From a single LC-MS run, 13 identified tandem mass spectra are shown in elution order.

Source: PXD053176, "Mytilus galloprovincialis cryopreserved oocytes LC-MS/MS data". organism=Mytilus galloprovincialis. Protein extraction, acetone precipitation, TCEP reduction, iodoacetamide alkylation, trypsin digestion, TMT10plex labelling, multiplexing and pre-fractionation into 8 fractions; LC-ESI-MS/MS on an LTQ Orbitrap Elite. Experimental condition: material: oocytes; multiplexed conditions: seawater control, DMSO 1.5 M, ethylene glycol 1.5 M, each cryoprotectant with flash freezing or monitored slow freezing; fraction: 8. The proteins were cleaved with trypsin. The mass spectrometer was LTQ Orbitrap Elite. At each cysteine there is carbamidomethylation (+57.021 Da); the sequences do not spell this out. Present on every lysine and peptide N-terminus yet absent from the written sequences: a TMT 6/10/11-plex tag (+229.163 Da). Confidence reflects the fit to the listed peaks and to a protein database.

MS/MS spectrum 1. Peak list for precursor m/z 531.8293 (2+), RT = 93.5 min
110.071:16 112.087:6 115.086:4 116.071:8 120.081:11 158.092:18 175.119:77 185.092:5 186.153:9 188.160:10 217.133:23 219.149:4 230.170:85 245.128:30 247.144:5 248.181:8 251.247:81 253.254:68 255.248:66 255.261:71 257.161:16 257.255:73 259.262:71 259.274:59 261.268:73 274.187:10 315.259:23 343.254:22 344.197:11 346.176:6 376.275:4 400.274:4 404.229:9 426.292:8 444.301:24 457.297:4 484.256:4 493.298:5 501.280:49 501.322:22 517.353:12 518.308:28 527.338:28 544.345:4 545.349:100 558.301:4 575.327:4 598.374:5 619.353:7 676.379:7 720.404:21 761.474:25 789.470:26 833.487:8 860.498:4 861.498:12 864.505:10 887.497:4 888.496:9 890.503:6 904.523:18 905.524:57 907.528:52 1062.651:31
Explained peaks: y1+ +R at 175.119; y2+ +V at 274.187; y4+ +PF at 518.308; y5+ +T at 619.353; y6+ +T at 720.404; b1+ +L at 343.254; b2+ +T at 444.301; b3+ +T at 545.349; b5+ +PF at 789.470; y1-NH3+ at 158.092; y2-NH3+ at 257.161; y3-NH3+ at 404.229; y4-NH3+ at 501.280; b2-H2O+ at 426.292; b3-H2O+ at 527.338; a1+ at 315.259; a3+ at 517.353; a5+ at 761.474; precursor+ at 1062.651; int PFV at 344.197; int TPF at 346.176; R-NH3 immonium at 112.087; F immonium at 120.081; whole tag at 230.170
Possible identities: {"LTTPFVR": "probable, 95%"}
PTMs: only the fixed ones

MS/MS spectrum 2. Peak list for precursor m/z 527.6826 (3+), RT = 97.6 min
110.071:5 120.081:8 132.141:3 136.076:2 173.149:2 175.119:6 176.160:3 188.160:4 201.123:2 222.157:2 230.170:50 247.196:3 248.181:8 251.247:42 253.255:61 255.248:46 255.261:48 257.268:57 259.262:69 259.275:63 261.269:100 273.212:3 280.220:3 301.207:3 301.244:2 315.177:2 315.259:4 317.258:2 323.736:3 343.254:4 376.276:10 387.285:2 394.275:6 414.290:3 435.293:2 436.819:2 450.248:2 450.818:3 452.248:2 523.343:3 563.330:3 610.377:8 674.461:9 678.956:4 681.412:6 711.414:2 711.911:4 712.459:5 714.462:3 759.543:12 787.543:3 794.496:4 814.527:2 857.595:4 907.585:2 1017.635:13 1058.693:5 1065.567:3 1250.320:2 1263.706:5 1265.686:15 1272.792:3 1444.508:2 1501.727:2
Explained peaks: y1+ +K at 376.276; y2+ +F at 523.343; y3+ +S at 610.377; y4+ +A at 681.412; y5+ +L at 794.496; y6+ +L at 907.585; b2+ +KS at 674.461; b3+ +L at 787.543; b3++ at 394.275; b4++ +L at 450.818; b6+ +AS at 1058.693; a3+ at 759.543; F immonium at 120.081; whole tag at 230.170
Possible identities: {"KSLLASFK": "probable, 90%"}
PTMs: only the fixed ones

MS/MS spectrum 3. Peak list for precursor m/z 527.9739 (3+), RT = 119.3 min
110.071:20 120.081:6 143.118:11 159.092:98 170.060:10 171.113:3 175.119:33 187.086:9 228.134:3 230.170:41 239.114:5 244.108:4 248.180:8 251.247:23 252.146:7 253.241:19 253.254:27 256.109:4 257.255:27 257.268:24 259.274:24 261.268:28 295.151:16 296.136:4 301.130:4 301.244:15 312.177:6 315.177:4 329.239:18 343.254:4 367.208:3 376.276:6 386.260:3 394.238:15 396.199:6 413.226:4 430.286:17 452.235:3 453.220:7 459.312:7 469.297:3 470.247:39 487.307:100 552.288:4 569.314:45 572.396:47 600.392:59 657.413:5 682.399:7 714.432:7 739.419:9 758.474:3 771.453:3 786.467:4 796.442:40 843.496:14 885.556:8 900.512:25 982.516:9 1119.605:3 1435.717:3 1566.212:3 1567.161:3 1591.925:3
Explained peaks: y1+ +R at 175.119; y2+ +H at 312.177; y3+ +T at 413.226; y4+ +G at 470.247; y5+ +V at 569.314; y6+ +I at 682.399; y7+ +G at 739.419; y8+ +G at 796.442; y9+ +W at 982.516; b1+ +V at 329.239; b2+ +T at 430.286; b3+ +G at 487.307; b4+ +I at 600.392; b5+ +W at 786.467; b6+ +G at 843.496; b7+ +G at 900.512; y2-NH3+ at 295.151; y3-NH3+ at 396.199; y4-H2O+ at 452.235; y4-NH3+ at 453.220; y5-NH3+ at 552.288; b3-H2O+ at 469.297; a1+ at 301.244; a3+ at 459.312; a4+ at 572.396; a5+ at 758.474; int GI-CO at 143.118; int GI at 171.113; int GGI at 228.134; int TH at 239.114; int WG at 244.108; int GTH at 296.136; int WGG at 301.130; H immonium at 110.071; W immonium at 159.092; whole tag at 230.170
Possible identities: {"VTGIWGGIVGTHR": "secure, 99%"}
PTMs: only the fixed ones

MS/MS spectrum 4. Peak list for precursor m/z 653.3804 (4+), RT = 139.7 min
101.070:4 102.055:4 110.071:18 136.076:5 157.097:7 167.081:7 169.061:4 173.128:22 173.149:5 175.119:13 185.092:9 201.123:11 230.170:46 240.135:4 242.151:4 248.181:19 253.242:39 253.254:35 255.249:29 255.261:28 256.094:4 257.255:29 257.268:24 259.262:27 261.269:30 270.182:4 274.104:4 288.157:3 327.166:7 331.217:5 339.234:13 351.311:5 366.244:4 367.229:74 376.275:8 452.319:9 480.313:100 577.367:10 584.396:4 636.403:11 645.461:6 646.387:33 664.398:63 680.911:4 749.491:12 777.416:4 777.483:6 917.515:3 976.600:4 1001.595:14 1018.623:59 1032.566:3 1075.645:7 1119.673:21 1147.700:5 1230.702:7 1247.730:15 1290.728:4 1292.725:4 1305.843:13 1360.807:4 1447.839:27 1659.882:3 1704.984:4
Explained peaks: y1+ +R at 175.119; y3+ +KL at 645.461; y6+ +PFE at 1018.623; y7+ +T at 1119.673; y8+ +Q at 1247.730; y9+ +L at 1360.807; y9++ at 680.911; y10+ +S at 1447.839; y13+ +GSL at 1704.984; y14++ +E at 917.515; b1+ +H at 367.229; b2+ +L at 480.313; b3+ +P at 577.367; b4+ +S at 664.398; b5+ +I at 777.483; y6-NH3+ at 1001.595; y8-NH3+ at 1230.702; b4-H2O+ at 646.387; b8-H2O+ at 1032.566; a1+ at 339.234; a2+ at 452.319; a4+ at 636.403; a5+ at 749.491; int PS-CO at 157.097; int PS-H2O at 167.081; int SI-CO at 173.128; int PS at 185.092; int SI at 201.123; int LQ at 242.151; int EGS-H2O at 256.094; int EGS at 274.104; int SLS at 288.157; int QTP at 327.166; Q immonium at 101.070; E immonium at 102.055; H immonium at 110.071; whole tag at 230.170
Possible identities: {"HLPSIEGSLSLQTPFEKLR": "secure, 99%"}
PTMs: only the fixed ones

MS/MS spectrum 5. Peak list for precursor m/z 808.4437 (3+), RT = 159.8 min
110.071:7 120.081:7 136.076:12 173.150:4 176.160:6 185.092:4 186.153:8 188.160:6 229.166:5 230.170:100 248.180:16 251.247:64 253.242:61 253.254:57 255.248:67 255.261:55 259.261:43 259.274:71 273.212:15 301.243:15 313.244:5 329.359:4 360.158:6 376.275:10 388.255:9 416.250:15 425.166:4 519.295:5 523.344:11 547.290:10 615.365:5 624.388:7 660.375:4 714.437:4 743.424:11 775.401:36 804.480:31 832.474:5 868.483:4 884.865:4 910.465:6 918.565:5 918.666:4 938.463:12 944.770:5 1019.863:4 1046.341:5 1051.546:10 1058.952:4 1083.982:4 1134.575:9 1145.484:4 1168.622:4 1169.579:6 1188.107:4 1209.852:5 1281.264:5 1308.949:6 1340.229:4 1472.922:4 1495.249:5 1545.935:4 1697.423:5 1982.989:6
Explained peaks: y1+ +K at 376.275; y2+ +F at 523.344; y3+ +T at 624.388; y5+ +PM(ox) at 868.483; b1+ +W at 416.250; b2+ +M at 547.290; b3+ +L at 660.375; b4+ +D at 775.401; b5+ +Y at 938.463; b6+ +L at 1051.546; y5-CH4SO+ at 804.480; a1+ at 388.255; a2+ at 519.295; a5+ at 910.465; F immonium at 120.081; Y immonium at 136.076; whole tag at 230.170
Possible identities: {"WMLDYLM(ox)KPM(ox)TFK": "secure, 99%"}
PTMs: oxidation on M7 and oxidation on M10

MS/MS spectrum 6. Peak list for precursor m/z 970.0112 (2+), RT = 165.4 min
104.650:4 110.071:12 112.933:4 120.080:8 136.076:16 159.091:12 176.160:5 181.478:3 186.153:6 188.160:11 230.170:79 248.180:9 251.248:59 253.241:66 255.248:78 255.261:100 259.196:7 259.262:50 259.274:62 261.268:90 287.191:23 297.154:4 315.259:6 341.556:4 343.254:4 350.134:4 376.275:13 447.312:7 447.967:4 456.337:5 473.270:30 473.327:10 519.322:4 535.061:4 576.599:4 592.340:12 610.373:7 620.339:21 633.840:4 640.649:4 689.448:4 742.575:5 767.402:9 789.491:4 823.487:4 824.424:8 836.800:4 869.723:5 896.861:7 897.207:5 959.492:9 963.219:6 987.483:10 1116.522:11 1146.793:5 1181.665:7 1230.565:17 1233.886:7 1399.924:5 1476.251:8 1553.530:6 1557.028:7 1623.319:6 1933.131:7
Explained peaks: y1+ +K at 376.275; y2+ +A at 447.312; y3+ +Y at 610.373; y5+ +NV at 823.487; b1+ +G at 287.191; b2+ +W at 473.270; b3+ +F at 620.339; b4+ +F at 767.402; b5+ +G at 824.424; b6+ +Y at 987.483; b7+ +E at 1116.522; b8+ +N at 1230.565; a1+ at 259.196; a3+ at 592.340; a6+ at 959.492; int GYE at 350.134; F immonium at 120.080; Y immonium at 136.076; W immonium at 159.091; whole tag at 230.170
Possible identities: {"GWFFGYENVYAK": "secure, 99%"}
PTMs: only the fixed ones

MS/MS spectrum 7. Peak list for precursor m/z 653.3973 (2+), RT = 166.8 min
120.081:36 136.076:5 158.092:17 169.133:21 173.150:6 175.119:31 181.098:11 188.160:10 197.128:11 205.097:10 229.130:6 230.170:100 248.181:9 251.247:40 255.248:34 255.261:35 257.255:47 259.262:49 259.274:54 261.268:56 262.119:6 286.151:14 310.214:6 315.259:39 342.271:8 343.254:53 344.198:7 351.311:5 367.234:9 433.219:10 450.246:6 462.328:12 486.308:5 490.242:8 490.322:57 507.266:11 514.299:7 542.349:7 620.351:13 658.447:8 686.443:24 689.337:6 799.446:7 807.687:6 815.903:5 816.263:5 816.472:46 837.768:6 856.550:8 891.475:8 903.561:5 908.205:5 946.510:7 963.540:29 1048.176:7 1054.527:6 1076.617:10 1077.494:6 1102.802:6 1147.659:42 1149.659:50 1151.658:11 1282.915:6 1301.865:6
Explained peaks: y1+ +R at 175.119; y4+ +FGA at 450.246; y5+ +G at 507.266; y6+ +L at 620.351; y8+ +PV at 816.472; y9+ +F at 963.540; b1+ +L at 343.254; b2+ +F at 490.322; b4+ +PV at 686.443; b6+ +LG at 856.550; y1-NH3+ at 158.092; y2-NH3+ at 229.130; y3-NH3+ at 286.151; y4-NH3+ at 433.219; y5-NH3+ at 490.242; y8-NH3+ at 799.446; y9-NH3+ at 946.510; a1+ at 315.259; a2+ at 462.328; a4+ at 658.447; int GFG at 262.119; int PVL at 310.214; int FPV at 344.198; int PVLG at 367.234; int PVLGF at 514.299; F immonium at 120.081; whole tag at 230.170
Possible identities: {"LFPVLGFGAR": "secure, 99%"}
PTMs: only the fixed ones

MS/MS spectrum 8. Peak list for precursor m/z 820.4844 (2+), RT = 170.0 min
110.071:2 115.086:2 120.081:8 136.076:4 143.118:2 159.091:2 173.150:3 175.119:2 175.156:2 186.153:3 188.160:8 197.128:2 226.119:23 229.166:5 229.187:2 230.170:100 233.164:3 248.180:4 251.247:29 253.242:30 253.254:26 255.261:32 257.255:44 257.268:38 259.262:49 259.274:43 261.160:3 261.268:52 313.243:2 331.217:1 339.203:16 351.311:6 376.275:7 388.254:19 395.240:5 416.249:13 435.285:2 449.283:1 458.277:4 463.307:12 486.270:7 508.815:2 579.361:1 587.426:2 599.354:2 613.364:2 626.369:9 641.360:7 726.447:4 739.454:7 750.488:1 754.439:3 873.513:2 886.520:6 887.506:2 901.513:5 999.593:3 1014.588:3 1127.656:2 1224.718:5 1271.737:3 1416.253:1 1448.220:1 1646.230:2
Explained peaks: y1+ +K at 376.275; y2+ +S at 463.307; y3+ +Y at 626.369; y4+ +L at 739.454; y5+ +F at 886.520; y7+ +QL at 1127.656; y8+ +P at 1224.718; b1+ +W at 416.249; b3+ +PQ at 641.360; b4+ +L at 754.439; b5+ +F at 901.513; b6+ +L at 1014.588; a1+ at 388.254; a3+ at 613.364; a4+ at 726.447; a5+ at 873.513; F immonium at 120.081; Y immonium at 136.076; W immonium at 159.091; whole tag at 230.170
Possible identities: {"WPQLFLYSK": "secure, 99%"}
PTMs: only the fixed ones

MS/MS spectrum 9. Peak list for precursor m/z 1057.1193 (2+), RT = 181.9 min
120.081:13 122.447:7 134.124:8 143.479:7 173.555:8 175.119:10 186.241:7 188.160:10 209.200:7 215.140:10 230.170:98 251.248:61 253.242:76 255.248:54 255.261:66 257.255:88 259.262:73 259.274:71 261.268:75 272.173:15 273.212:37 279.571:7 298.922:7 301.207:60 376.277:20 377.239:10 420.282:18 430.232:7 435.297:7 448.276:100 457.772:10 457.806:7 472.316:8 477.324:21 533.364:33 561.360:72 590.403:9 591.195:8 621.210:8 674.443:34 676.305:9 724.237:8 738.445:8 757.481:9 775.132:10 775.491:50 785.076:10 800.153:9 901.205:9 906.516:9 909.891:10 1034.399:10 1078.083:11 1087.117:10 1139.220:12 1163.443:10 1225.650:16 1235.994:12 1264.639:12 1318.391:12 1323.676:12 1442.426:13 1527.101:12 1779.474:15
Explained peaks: y1+ +K at 376.277; y2+ +T at 477.324; y3+ +L at 590.403; y9+ at 1225.650; b1+ +A at 301.207; b2+ +F at 448.276; b3+ +I at 561.360; b4+ +I at 674.443; b5+ +T at 775.491; b5-H2O+ at 757.481; a1+ at 273.212; a2+ at 420.282; a3+ at 533.364; F immonium at 120.081; whole tag at 230.170
Possible identities: {"AFIITINSFGTELTK": "secure, 99%"}
PTMs: only the fixed ones

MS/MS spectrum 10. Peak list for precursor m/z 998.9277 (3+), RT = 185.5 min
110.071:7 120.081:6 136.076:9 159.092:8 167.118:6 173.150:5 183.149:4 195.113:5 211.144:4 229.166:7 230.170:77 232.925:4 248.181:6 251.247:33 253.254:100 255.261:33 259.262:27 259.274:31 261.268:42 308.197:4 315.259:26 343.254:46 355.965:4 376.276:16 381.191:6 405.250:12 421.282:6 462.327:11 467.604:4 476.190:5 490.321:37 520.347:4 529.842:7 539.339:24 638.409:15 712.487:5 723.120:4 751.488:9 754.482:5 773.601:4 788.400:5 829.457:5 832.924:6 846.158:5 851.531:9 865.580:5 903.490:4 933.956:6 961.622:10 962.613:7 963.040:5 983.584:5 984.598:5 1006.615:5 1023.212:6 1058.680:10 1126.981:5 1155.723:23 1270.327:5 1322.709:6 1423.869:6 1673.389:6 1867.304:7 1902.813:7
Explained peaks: y1+ +K at 376.276; y2+ +Y at 539.339; y3+ +V at 638.409; y4+ +L at 751.488; y6+ +PL at 961.622; y7+ +P at 1058.680; y7++ at 529.842; y8+ +P at 1155.723; b1+ +L at 343.254; b2+ +F at 490.321; b6+ at 983.584; a1+ at 315.259; a2+ at 462.327; int PPL at 308.197; int PPW at 381.191; int PPPL at 405.250; int PPLL at 421.282; int PPLLV at 520.347; int PWIK at 754.482; int PPWIK at 851.531; F immonium at 120.081; Y immonium at 136.076; W immonium at 159.092; whole tag at 230.170
Possible identities: {"LFPPWIKPADSEPPPLLVYK": "secure, 99%"}
PTMs: only the fixed ones

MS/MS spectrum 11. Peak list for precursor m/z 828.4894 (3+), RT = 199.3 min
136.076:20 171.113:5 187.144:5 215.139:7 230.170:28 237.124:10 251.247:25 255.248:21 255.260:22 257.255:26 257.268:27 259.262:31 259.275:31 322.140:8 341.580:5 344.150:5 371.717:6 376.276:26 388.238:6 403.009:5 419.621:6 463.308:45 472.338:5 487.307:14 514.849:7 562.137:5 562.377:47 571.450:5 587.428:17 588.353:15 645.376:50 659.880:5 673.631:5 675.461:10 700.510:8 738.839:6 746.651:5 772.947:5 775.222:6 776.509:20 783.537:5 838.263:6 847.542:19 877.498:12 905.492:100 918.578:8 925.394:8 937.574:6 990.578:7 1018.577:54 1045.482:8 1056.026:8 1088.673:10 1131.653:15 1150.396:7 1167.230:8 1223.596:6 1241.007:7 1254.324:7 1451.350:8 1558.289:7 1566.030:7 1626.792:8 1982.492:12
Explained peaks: y1+ +K at 376.276; y2+ +S at 463.308; y3+ +V at 562.377; y4+ +L at 675.461; y5+ +T at 776.509; y6+ +A at 847.542; y7+ +A at 918.578; y9+ +GL at 1088.673; b2+ +TG at 388.238; b3+ +V at 487.307; b4+ +T at 588.353; b5+ +G at 645.376; b7+ +PY at 905.492; b8+ +L at 1018.577; b9+ +L at 1131.653; y17-NH3++ at 990.578; a7+ at 877.498; int GL at 171.113; int LT-CO at 187.144; int LT at 215.139; int TYG at 322.140; Y immonium at 136.076; whole tag at 230.170
Possible identities: {"TGVTGPYLLTYGLAATLVSK": "secure, 99%"}
PTMs: only the fixed ones

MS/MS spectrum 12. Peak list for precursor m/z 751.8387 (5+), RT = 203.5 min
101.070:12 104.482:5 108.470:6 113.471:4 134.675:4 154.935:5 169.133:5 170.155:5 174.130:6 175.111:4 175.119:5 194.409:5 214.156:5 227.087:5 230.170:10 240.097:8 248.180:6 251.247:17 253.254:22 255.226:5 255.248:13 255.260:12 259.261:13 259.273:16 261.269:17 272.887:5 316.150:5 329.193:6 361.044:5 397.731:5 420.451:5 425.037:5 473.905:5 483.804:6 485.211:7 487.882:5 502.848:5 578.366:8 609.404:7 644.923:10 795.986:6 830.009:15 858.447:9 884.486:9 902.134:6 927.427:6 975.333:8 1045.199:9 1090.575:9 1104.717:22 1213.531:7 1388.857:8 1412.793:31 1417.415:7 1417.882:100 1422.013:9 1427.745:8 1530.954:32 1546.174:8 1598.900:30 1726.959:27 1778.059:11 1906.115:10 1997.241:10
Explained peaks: y1+ +R at 175.119; y3+ +GP at 329.193; y10+ at 1412.793; y12+ +SV at 1598.900; y13+ +Q at 1726.959; y21+++ at 884.486; b6+ at 1104.717; b7++ +I at 609.404; b8++ +A at 644.923; b9+ +E at 1417.882; b10+ +I at 1530.954; b11++ +Q at 830.009; int SVE at 316.150; Q immonium at 101.070; whole tag at 230.170
Possible identities: {"FAVSKLIAEIQLEQQSVEELVKQQGPR": "probable, 90%"}
PTMs: only the fixed ones

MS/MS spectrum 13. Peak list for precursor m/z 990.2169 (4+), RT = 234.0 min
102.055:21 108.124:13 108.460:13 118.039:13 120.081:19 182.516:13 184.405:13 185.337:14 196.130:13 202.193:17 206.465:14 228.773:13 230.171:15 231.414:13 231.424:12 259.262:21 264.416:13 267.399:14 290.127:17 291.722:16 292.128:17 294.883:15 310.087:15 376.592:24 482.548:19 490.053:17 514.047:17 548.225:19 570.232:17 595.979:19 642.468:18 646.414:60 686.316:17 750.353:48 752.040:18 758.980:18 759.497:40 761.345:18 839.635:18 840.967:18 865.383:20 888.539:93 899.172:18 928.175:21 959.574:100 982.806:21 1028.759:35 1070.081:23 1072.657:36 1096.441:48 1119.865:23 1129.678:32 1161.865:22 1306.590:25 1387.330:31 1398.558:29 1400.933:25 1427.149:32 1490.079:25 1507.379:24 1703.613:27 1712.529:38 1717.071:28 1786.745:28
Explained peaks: y7+ at 750.353; y8+ +D at 865.383; y10+ +AC at 1096.441; y13+ +CAA at 1398.558; b4+ at 646.414; b5+ +L at 759.497; b6+ +E at 888.539; b7+ +A at 959.574; b8+ +L at 1072.657; b9+ +G at 1129.678; y17-H2O+ at 1786.745; E immonium at 102.055; F immonium at 120.081; whole tag at 230.171
Possible identities: {"VFGLLEALGNTATVSYQCAFSTCAAACDGSSCAIR": "probable, 90%"}
PTMs: only the fixed ones